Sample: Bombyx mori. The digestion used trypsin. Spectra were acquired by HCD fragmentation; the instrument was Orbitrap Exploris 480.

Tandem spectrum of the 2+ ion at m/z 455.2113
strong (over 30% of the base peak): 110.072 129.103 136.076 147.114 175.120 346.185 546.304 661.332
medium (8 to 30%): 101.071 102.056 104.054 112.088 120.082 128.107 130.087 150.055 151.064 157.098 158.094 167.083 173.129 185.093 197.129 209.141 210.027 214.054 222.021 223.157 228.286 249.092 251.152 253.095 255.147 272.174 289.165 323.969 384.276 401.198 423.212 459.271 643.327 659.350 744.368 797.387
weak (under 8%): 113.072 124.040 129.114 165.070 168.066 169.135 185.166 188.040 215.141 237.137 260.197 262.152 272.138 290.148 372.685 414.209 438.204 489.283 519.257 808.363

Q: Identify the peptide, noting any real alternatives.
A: TM(ox)DSLGNR
Confidence in the match: confident

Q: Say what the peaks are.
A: M immonium 104.054; R-NH3 immonium 112.088; R immonium 129.114; y1-NH3 158.094; y1 175.120; b2-CH4SO 185.093; b2 249.092; y2-NH3 272.138; y2 289.165; y3 346.185; precursor-CH4SO++ 423.212; y4 459.271; y5 546.304; y6-H2O 643.327; y6 661.332; y7-CH4SO 744.368; y7 808.363